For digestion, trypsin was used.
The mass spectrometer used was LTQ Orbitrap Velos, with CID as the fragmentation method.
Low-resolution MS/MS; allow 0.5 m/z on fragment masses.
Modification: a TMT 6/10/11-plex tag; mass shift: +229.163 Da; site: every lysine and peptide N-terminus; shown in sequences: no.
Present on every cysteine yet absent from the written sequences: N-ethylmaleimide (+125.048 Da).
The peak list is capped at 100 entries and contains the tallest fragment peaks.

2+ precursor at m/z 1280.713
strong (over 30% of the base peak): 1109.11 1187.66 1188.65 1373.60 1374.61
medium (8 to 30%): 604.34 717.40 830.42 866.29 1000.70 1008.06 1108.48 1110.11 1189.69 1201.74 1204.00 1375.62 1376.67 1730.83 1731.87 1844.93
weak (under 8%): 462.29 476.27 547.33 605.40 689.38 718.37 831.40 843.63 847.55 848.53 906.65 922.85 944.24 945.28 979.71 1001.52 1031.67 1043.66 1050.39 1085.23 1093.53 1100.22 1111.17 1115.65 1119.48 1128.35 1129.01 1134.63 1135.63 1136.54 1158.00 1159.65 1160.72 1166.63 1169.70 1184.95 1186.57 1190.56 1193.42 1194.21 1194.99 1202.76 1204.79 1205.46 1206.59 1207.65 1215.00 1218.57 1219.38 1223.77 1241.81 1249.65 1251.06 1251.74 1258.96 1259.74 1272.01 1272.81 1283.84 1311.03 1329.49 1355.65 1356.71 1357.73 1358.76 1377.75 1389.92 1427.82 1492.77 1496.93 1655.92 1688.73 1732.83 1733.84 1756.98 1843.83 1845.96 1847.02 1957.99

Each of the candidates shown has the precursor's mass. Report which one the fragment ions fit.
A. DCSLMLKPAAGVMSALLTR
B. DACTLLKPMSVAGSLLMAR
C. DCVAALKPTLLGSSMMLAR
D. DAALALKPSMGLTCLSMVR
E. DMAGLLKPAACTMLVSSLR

Answer: E (DMAGLLKPAACTMLVSSLR). Count the b and y ions that match: 4 for A, 6 for B, 4 for C, 4 for D and 23 for E.

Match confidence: 0.99
Peak annotations: y4 = 462.29; y8 = 906.65; y9 = 1134.63; y10 = 1205.46; y12 = 1373.60; y13 = 1730.83; y13(2+) = 866.29; y16(2+) = 1008.06; y18(2+) = 1109.11; b2 = 476.27; b3 = 547.33; b4 = 604.34; b5 = 717.40; b6 = 830.42; b7 = 1187.66; b14(2+) = 1000.70; b7-H2O = 1169.70; a5 = 689.38; a7 = 1159.65; b4 iso1 = 605.40; b5 iso1 = 718.37; b6 iso1 = 831.40; y9 iso1 = 1135.63; b7 iso1 = 1188.65